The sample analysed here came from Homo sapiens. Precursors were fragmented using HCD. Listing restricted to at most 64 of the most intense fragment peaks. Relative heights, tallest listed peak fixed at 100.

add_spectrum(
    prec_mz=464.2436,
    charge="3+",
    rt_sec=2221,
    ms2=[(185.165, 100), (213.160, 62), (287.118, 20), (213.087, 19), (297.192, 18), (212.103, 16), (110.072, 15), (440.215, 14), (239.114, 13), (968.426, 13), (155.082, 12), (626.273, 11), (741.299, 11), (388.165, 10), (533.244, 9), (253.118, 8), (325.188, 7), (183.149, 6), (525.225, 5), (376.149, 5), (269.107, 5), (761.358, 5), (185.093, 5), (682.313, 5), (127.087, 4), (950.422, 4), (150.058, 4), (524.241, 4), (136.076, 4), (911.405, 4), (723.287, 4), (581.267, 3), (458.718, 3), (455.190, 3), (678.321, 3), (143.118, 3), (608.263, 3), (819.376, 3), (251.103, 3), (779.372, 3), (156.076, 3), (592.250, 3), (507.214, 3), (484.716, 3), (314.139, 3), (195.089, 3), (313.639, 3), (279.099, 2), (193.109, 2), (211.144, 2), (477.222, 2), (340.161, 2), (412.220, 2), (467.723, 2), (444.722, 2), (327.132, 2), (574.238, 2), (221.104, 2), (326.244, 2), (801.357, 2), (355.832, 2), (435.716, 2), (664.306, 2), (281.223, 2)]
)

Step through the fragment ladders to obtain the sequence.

The precursor m/z of 464.2436 at charge 3+ translates to a neutral mass of 1389.709 Da.

Start at 19.018 (water plus a proton) and follow the y series from the C-terminus:
y1 150.058: +131.040 = M
y2 287.118: +137.060 = H
y3 388.165: +101.047 = T
y4 525.225: +137.060 = H
y5 626.273: +101.048 = T
y6 741.299: +115.026 = D
y8 911.405: +170.106 = a gap that fits A + V, or G + L/I (order open)
y9 968.426: +57.021 = G
Step from the last y ion to MH+: 422.29 = a stretch that the mass alone does not identify

Series: b; read from: N-terminus; start: a proton (1.007):
b2 213.160: +212.153 = a gap that fits L/I + V (order open)
b3 326.244: +113.084 = L/I

Joining the ladders at b 326.244 and y 968.426: 97.05 = P

These steps get as far as {212.153}LPG{170.106}DTHTHM, leaving the gaps open. L = Leu or Ile.

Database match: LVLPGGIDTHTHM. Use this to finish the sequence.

The gap of 212.153 is LV, calculated 212.152.
The gap of 170.106 is GI, calculated 170.106.
Its calculated mass is 1389.707 Da, and the precursor gives 1389.709.

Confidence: very strong, 99%
Fragment annotation: imm. H 110.07, int PG-CO 127.09, y(1) 150.06, int PG 155.08, int LP-CO 183.15, a(2) 185.17, int LP 211.14, int PGG 212.10, b(2) 213.16, int TH-H2O 221.10, int TH 239.11, y(2)-H2O 269.11, y(2) 287.12, y(5)++ 313.64, int LPGG 325.19, b(3) 326.24, int THT 340.16, y(10)+++ 355.83, y(3) 388.17, int PGGID 440.22, int DTHT 455.19, int THTH 477.22, y(9)++ 484.72, y(4)-H2O 507.21, y(10)-H2O++ 524.24, y(4) 525.23, y(10)++ 533.24, y(5)-H2O 608.26, y(5) 626.27, y(6)-H2O 723.29, y(6) 741.30, y(8) 911.41, y(9)-H2O 950.42, y(9) 968.43